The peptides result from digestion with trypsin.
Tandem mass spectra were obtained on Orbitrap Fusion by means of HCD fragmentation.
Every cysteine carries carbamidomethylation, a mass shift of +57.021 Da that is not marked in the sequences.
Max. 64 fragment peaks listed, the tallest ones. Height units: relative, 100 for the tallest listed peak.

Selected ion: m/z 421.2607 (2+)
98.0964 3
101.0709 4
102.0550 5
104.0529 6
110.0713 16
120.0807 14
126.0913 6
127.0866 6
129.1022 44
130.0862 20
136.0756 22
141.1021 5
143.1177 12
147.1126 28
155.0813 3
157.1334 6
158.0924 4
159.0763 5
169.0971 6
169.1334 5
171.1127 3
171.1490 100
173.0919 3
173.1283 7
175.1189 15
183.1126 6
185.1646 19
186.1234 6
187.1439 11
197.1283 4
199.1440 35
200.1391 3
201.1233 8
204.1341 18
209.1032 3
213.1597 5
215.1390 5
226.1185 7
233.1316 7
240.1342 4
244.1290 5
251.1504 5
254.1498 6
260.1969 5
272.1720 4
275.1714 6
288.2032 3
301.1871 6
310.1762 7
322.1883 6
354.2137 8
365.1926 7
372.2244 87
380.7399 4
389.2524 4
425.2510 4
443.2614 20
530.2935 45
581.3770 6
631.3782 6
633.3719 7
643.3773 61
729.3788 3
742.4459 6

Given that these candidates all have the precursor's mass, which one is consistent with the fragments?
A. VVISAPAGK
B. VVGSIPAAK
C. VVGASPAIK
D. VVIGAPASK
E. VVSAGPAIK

Answer: A

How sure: 99%
Ion assignments: 171.1490 [a2]; 372.2244 [y4]; 643.3773 [y7]; 530.2935 [y6]; 129.1022 [y1-H2O]; 199.1440 [b2]; 147.1126 [y1]; 130.0862 [y1-NH3]; 443.2614 [y5]; 185.1646 [internal-VI-CO]; 204.1341 [y2]; 201.1233 [internal-IS]; 354.2137 [y4-H2O]; 173.1283 [internal-IS-CO]; 226.1185 [internal-PAG]; 275.1714 [y3]; 186.1234 [y2-H2O]; 183.1126 [internal-IS-H2O]; 169.0971 [internal-AP]; 742.4459 [y8]; 322.1883 [y7 2+]; 141.1021 [internal-AP-CO]; 213.1597 [internal-VI]; 159.0763 [internal-SA]; 240.1342 [internal-APA]